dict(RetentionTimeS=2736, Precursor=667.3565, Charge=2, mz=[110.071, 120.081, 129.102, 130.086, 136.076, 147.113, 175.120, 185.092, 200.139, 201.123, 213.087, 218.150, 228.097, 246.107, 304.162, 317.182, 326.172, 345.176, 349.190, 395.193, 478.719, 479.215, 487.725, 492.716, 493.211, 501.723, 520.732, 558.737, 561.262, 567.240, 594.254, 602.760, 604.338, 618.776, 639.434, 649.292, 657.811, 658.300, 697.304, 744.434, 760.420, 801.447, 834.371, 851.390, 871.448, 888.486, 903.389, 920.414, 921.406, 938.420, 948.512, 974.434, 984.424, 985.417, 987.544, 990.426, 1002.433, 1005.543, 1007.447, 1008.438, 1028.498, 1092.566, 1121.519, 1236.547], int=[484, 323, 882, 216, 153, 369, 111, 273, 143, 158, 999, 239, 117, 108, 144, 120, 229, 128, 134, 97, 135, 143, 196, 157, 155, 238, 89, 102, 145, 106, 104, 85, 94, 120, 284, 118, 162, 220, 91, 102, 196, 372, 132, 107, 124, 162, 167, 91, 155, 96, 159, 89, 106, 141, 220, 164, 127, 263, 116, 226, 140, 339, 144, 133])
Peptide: AGISGFGGGVVEGVK, highly likely, 90%
Modified residues: none | Molecular formula: C59H96N16O19 | Precursor mass error: -4.0 ppm | Matched intensity: 25% | Cleavages seen: 6 of 14 | Residues the ladder does not order: A1-I3, G8-V14
Peak annotations:
| m/z | ion |
|---|---|
| 129.102 | y1-H2O |
| 801.447 | y9 |
| 147.113 | y1 |
| 1092.566 | y12 |
| 120.081 | F immonium |
| 1005.543 | y11 |
| 130.086 | y1-NH3 |
| 948.512 | y10 |
| 744.434 | y8 |
Likely co-fragmented peptide: TSGVVQGVASVAEK/2 at m/z 666.36, with b3 246.107, b4 345.176, y8 760.420, y10 987.544

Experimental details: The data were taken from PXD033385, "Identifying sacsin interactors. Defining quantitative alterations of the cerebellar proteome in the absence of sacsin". The study's record names Homo sapiens and Mus musculus. Mouse cerebellum lysed in 8 M urea, in-solution trypsin digestion, label-free nLC-ESI-MS/MS on Orbitrap Exploris 480; sacsin immunoprecipitation eluates from differentiated SH-SY5Y cells analysed on Q Exactive HF. The sample: strain: C57BL/6; material: cerebellum; genotype: Sacs knockout; extract: whole tissue lysate (8 M urea); method: Orbitrap Exploris 480. Proteins were cut into peptides with trypsin. The data were collected using HCD fragmentation.